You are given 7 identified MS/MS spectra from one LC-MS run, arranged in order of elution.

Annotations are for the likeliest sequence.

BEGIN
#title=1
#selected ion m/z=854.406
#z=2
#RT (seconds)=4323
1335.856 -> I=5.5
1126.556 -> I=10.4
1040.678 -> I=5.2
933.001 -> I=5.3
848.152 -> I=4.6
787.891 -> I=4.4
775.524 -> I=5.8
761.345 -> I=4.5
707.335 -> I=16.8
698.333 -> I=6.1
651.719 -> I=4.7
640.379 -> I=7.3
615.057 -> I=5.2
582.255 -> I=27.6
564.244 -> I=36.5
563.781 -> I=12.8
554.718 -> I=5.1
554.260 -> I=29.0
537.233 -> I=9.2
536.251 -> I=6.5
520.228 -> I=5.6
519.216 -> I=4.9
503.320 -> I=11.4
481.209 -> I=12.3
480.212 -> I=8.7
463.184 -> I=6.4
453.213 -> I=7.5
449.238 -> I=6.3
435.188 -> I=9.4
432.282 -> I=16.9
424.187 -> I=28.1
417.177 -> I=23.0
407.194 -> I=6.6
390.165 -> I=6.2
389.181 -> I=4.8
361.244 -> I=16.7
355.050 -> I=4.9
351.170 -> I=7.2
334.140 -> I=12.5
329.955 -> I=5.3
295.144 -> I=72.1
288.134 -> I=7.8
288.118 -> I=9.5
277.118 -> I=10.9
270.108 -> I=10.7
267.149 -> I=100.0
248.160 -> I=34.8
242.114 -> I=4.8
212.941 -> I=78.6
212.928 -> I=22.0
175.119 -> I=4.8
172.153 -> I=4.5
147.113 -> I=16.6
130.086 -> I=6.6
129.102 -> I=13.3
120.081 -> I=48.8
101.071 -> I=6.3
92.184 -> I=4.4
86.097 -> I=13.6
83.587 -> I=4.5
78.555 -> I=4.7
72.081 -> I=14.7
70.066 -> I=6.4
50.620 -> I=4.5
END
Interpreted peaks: 147.113 y1; 248.160 y2; 361.244 y3; 432.282 y4; 503.320 y5; 640.379 y6; 1126.556 y10; 563.781 y10++; 707.335 y13++; 295.144 b2; 424.187 b3; 481.209 b4; 582.255 b5; 129.102 y1-H2O; 130.086 y1-NH3; 698.333 y13-H2O++; 564.244 b5-H2O; 267.149 a2; 453.213 a4; 554.260 a5; 270.108 int(EGT-H2O); 277.118 int(FE); 288.118 int(EGT); 334.140 int(FEG); 435.188 int(FEGT); 70.066 imm. P; 86.097 imm. L/I; 120.081 imm. F
What it could be:
- FFEGTPEEMHAALTK	99%
Bond coverage: 10 of 14; Neutral mass: 1706.797 Da

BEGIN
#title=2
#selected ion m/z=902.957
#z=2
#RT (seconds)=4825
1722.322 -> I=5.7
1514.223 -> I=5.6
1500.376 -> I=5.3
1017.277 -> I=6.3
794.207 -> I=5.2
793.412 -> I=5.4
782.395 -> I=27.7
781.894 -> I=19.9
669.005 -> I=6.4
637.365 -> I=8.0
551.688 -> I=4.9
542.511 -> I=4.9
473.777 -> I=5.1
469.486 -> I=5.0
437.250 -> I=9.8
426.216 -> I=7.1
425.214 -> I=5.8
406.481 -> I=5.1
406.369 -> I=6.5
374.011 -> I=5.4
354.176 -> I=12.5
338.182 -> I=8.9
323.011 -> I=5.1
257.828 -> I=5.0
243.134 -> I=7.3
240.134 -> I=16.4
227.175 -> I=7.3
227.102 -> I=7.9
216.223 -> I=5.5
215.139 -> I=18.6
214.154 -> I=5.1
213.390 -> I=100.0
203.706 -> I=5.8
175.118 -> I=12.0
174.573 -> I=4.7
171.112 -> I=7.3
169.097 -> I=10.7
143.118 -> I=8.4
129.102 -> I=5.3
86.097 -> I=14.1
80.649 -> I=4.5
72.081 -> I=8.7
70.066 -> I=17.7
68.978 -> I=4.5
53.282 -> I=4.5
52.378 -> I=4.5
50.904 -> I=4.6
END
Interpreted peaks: 175.118 y1; 338.182 y2; 437.250 y3; 637.365 y5; 781.894 y15++; 243.134 b2; 215.139 a2; 240.134 int(PAA); 354.176 int(PAAN); 425.214 int(PAANA); 70.066 imm. P; 72.081 imm. V; 86.097 imm. L/I; 782.395 y15++ M+1
What it could be:
- EIPAANASIEGDSIVYR	90%
Bond coverage: 5 of 16; Neutral mass: 1803.899 Da

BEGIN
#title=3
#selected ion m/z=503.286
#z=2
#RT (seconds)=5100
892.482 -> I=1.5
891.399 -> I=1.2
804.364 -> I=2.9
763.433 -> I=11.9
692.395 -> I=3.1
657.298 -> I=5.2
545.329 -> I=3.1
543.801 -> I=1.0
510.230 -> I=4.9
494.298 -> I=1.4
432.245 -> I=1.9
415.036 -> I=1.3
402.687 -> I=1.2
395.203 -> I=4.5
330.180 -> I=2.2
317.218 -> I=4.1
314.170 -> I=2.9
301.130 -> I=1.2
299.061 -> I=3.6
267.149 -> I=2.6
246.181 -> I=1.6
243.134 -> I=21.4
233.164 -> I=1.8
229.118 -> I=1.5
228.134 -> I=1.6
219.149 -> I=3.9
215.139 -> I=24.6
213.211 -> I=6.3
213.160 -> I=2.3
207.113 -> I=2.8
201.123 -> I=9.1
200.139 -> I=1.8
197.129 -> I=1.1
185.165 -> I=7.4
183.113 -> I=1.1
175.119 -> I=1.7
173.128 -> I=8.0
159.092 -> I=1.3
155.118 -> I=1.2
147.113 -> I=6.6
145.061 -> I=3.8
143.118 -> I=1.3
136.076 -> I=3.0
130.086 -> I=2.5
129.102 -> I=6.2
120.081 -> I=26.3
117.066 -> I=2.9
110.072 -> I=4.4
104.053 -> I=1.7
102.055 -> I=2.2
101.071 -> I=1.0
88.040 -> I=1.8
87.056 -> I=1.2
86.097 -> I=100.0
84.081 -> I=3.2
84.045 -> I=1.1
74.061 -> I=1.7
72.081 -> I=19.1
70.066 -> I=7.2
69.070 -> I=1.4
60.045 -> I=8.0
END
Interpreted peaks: 147.113 y1; 317.218 y3; 432.245 y4; 545.329 y5; 692.395 y6; 763.433 y7; 892.482 y8; 243.134 b2; 314.170 b3; 129.102 y1-H2O; 130.086 y1-NH3; 215.139 a2; 201.123 int(LD-CO); 229.118 int(LD); 84.045 imm. E-H2O; 84.081 imm. K-NH3; 86.097 imm. L/I; 88.040 imm. D; 102.055 imm. E; 120.081 imm. F
What it could be:
- IEAFLDGLK	99%
Bond coverage: 7 of 8; Neutral mass: 1004.557 Da

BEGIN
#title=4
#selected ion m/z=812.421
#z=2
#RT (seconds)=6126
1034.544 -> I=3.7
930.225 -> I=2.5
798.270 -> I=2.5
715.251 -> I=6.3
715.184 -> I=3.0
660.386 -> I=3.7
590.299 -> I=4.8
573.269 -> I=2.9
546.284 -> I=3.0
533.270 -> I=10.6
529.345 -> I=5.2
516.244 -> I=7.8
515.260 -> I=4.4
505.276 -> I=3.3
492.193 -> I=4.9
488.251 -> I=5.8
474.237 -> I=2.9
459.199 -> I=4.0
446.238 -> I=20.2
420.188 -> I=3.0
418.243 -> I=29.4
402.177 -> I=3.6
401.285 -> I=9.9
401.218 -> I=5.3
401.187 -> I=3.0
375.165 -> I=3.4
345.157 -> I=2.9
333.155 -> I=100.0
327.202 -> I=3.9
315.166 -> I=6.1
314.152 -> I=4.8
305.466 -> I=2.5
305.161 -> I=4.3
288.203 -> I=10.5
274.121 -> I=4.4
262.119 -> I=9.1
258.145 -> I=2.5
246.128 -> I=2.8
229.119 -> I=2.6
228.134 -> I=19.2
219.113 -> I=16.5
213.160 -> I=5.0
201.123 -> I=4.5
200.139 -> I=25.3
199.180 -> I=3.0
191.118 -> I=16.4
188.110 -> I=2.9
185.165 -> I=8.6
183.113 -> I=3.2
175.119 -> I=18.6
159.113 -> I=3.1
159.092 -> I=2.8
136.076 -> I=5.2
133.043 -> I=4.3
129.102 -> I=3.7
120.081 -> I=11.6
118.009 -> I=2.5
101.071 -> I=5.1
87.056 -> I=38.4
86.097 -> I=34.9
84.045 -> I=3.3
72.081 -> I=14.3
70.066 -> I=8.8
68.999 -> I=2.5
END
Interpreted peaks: 175.119 y1; 288.203 y2; 401.285 y3; 529.345 y4; 660.386 y5; 1034.544 y8; 546.284 y9++; 219.113 b2; 333.155 b3; 446.238 b4; 533.270 b5; 590.299 b6; 515.260 b5-H2O; 516.244 b5-NH3; 573.269 b6-NH3; 191.118 a2; 305.161 a3; 418.243 a4; 505.276 a5; 183.113 int(IS-H2O); 200.139 int(NI-CO); 201.123 int(IS); 228.134 int(NI); 258.145 int(ISG); 262.119 int(FN); 315.166 int(NIS); 375.165 int(PYN); 70.066 imm. P; 84.045 imm. Q-NH3; 86.097 imm. L/I; 87.056 imm. N; 101.071 imm. Q; 120.081 imm. F; 136.076 imm. Y
What it could be:
- AFNISGPYNMQIIR	99%
Bond coverage: 10 of 13; Neutral mass: 1622.827 Da

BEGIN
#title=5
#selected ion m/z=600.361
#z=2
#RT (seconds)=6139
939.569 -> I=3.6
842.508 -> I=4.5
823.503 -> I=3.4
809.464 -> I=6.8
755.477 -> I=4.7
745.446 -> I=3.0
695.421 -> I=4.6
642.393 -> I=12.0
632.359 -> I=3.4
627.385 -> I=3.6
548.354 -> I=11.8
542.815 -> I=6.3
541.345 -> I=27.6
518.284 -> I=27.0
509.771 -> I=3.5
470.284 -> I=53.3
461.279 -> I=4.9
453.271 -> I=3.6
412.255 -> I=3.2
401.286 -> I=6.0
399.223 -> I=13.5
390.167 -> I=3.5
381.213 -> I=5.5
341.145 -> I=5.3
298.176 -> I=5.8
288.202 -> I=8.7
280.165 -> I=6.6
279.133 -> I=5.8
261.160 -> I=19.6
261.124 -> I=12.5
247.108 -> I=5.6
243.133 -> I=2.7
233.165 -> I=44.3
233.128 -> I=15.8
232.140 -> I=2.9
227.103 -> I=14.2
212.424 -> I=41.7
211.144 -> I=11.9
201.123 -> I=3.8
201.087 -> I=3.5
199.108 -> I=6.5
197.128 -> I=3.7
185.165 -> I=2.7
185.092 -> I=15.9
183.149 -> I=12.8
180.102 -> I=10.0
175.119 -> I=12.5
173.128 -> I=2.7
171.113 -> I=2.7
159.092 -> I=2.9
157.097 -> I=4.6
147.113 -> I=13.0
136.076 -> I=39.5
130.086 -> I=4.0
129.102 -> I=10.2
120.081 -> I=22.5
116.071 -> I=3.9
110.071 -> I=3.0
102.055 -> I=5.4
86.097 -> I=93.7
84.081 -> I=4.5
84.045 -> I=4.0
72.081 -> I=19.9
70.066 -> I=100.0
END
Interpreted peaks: 175.119 y1; 232.140 y2; 541.345 y5; 642.393 y6; 755.477 y7; 842.508 y8; 939.569 y9; 470.284 y9++; 261.160 b2; 461.279 y9-H2O++; 233.165 a2; 129.102 int(VG-CO); 157.097 int(VG); 171.113 int(TP-CO); 173.128 int(SL-CO); 183.149 int(PL-CO); 185.092 int(PS); 199.108 int(TP); 201.123 int(SL); 211.144 int(PL); 280.165 int(PSL-H2O); 298.176 int(PSL); 399.223 int(PSLT); 70.066 imm. P; 72.081 imm. V; 86.097 imm. L/I; 120.081 imm. F
What it could be:
- IFPSLTPLVGR	99%
Bond coverage: 7 of 10; Neutral mass: 1198.707 Da

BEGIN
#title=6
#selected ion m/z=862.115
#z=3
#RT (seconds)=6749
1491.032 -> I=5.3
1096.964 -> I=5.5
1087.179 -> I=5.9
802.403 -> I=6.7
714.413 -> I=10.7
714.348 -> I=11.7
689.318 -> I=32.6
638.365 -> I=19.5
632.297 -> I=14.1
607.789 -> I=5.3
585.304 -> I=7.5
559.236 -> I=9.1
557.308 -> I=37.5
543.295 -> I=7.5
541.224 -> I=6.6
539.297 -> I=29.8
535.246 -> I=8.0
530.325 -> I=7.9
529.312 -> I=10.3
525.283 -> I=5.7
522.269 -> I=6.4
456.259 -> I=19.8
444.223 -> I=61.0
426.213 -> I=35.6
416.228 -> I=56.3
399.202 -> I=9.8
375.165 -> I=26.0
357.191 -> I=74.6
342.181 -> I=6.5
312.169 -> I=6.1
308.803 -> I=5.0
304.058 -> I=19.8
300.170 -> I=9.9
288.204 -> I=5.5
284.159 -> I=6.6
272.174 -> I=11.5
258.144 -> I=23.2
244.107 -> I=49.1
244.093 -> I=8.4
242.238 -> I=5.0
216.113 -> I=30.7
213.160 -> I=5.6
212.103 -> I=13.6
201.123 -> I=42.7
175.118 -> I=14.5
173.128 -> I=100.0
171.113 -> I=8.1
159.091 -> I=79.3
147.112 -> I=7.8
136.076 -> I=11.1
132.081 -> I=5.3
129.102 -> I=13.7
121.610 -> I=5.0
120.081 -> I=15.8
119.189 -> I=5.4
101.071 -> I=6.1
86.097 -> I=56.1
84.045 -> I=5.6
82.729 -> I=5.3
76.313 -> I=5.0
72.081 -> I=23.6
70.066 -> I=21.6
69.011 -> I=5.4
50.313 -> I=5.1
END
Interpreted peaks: 175.118 y1; 288.204 y2; 530.325 y4; 201.123 b2; 258.144 b3; 444.223 b4; 557.308 b5; 426.213 b4-H2O; 539.297 b5-H2O; 638.365 b6-H2O; 173.128 a2; 416.228 a4; 529.312 a5; 171.113 int(IG); 212.103 int(PN); 213.160 int(IV); 216.113 int(GW-CO); 244.107 int(GW); 272.174 int(WI-CO); 300.170 int(WI); 357.191 int(IGW); 375.165 int(PNY); 456.259 int(GWIV); 585.304 int(PNYPL); 70.066 imm. P; 72.081 imm. V; 84.045 imm. E-H2O; 86.097 imm. L/I; 136.076 imm. Y; 159.091 imm. W
What it could be:
- SIGWIVPNYPLAPNC(cam)EKDEILR	90%
Bond coverage: 7 of 21; Neutral mass: 2583.323 Da

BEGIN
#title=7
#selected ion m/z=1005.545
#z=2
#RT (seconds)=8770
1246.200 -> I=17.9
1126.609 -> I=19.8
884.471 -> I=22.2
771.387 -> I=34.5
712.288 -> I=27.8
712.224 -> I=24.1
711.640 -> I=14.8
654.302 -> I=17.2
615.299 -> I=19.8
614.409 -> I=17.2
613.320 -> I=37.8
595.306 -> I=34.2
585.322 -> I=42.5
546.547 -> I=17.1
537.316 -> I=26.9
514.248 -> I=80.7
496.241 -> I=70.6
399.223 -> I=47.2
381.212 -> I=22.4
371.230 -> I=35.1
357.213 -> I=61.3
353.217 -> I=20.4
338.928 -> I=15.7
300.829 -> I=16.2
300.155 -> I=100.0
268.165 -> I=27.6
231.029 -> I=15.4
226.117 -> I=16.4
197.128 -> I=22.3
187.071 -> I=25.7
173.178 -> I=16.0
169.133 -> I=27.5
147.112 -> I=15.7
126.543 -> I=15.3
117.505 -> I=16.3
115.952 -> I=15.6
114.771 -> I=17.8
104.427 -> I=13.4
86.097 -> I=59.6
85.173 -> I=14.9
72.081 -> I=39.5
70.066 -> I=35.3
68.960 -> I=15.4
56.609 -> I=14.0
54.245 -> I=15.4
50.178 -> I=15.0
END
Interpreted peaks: 147.112 y1; 1126.609 y10; 187.071 b2; 300.155 b3; 399.223 b4; 514.248 b5; 613.320 b6; 771.387 b8; 884.471 b9; 381.212 b4-H2O; 496.241 b5-H2O; 595.306 b6-H2O; 371.230 a4; 585.322 a6; 268.165 int(GIP); 70.066 imm. P; 72.081 imm. V; 86.097 imm. L/I
What it could be:
- EGLVDVTGIPLSTYFSAIK	90%
Bond coverage: 8 of 18; Neutral mass: 2009.075 Da

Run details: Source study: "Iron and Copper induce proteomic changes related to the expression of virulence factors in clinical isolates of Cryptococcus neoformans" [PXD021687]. The sample comes from Cryptococcus neoformans VNI. Sample conditions: strain: clinical isolate 2807 (VNI); material: cytoplasmic protein extract of yeast cells; medium: minimal medium. Digestion protease: trypsin. Tandem mass spectra were obtained on Q Exactive HF.